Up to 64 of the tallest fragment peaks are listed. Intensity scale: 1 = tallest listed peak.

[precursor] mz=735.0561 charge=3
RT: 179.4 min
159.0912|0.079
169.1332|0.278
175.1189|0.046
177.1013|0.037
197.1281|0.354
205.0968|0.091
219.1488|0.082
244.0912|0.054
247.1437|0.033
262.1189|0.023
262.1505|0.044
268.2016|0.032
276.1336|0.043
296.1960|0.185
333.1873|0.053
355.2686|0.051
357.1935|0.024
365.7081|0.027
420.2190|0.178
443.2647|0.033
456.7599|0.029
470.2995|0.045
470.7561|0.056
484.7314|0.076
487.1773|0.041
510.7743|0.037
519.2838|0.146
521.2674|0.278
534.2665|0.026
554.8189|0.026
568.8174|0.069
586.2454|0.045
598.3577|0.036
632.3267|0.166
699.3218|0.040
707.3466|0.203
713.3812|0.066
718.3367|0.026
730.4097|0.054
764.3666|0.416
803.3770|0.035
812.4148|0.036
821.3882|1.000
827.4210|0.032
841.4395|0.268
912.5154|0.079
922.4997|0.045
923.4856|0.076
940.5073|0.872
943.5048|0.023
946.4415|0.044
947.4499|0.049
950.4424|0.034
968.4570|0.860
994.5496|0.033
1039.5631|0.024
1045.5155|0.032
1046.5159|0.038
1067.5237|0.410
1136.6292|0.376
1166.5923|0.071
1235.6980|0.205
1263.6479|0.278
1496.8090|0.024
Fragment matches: 175.1189 is y1 +R; 262.1505 is y2 +S; 333.1873 is y3 +A; 420.2190 is y4 +S; 521.2674 is y5 +T; 707.3466 is y6 +W; 764.3666 is y7 +G; 821.3882 is y8 +G; 968.4570 is y9 +F; 484.7314 is y9++; 1067.5237 is y10 +V; 534.2665 is y10++; 1166.5923 is y11 +V; 1263.6479 is y12 +P; 632.3267 is y12++; 355.2686 is b3 +KLI; 470.2995 is b4 +D; 598.3577 is b5 +Q; 713.3812 is b6 +D; 357.1935 is b6++; 841.4395 is b7 +Q; 940.5073 is b8 +V; 470.7561 is b8++; 519.2838 is b9++ +P; 1136.6292 is b10 +V; 568.8174 is b10++; 1235.6980 is b11 +V; 1496.8090 is b14 +FGG; 803.3770 is y8-H2O; 950.4424 is y9-H2O; 169.1332 is b3-H2O++; 922.4997 is b8-H2O; 923.4856 is b8-NH3; 510.7743 is b9-NH3++; 912.5154 is a8; 177.1013 is internal FG-CO; 197.1281 is internal VP; 205.0968 is internal FG; 219.1488 is internal VF-CO; 244.0912 is internal DQ; 247.1437 is internal VF; 262.1189 is internal FGG; 296.1960 is internal VPV; 443.2647 is internal PVVF; 487.1773 is internal DQDQ; 159.0912 is immonium W
Top candidate: KLIDQDQVPVVFGGWTSASR 99%
Chemical formula: C99H155N27O30; Precursor mass error: +1.4 ppm; Intensity explained: 93%; Observed mass: 2202.146 Da

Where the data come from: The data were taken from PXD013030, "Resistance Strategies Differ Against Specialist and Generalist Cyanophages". The sample: organism: Synechococcus; treatment: cyanophage infection. The protease here was trypsin. The peptide ions were fragmented by HCD; the mass spectrometer was Q Exactive.